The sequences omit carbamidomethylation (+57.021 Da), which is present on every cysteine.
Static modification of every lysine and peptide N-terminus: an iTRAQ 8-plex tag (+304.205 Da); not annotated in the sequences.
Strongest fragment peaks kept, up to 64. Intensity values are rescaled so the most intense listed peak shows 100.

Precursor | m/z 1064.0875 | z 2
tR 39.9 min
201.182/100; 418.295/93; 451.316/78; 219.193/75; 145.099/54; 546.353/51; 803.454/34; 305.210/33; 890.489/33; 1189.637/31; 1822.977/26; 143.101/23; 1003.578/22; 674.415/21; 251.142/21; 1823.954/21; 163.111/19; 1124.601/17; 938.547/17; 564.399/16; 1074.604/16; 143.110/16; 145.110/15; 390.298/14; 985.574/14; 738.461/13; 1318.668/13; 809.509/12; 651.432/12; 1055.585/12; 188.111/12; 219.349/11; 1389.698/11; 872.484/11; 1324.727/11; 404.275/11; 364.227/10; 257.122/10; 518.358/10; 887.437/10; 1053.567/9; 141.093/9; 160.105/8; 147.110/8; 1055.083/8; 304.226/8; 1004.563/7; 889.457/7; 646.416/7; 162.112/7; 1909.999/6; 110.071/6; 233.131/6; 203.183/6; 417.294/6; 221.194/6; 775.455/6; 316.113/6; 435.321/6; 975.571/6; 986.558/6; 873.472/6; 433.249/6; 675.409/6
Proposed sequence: LQQESIADEASSLK - almost certain
Elemental formula: C77[13C]14H155N23[15N]2O32
Share of listed intensity explained: 55%
Organism: Penaeus vannamei
Residues whose order the peaks leave open: none
Annotated peaks: int QQ 257.122 | tag ion 305.210 | int ADE 316.113 | a1 390.298 | b1 418.295 | y1 451.316 | a2 518.358 | b2 546.353 | y2 564.399 | a3 646.416 | y3 651.432 | b3 674.415 | y4 738.461 | a4 775.455 | b4 803.454 | y5 809.509 | b5-H2O 872.484 | b5-NH3 873.472 | b5 890.489 | y6 938.547 | a6 975.571 | b6-H2O 985.574 | b6-NH3 986.558 | b6 1003.578 | y7 1053.567 | precursor-H2O++ 1055.083 | precursor-NH3++ 1055.585 | b7 1074.604 | y8 1124.601 | b8 1189.637 | b9 1318.668 | y10 1324.727 | b10 1389.698

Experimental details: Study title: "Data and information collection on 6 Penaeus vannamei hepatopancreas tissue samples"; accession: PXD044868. The sample was taken from Penaeus vannamei. Enzymatic digestion was performed using trypsin. The spectra were recorded on Q Exactive HF.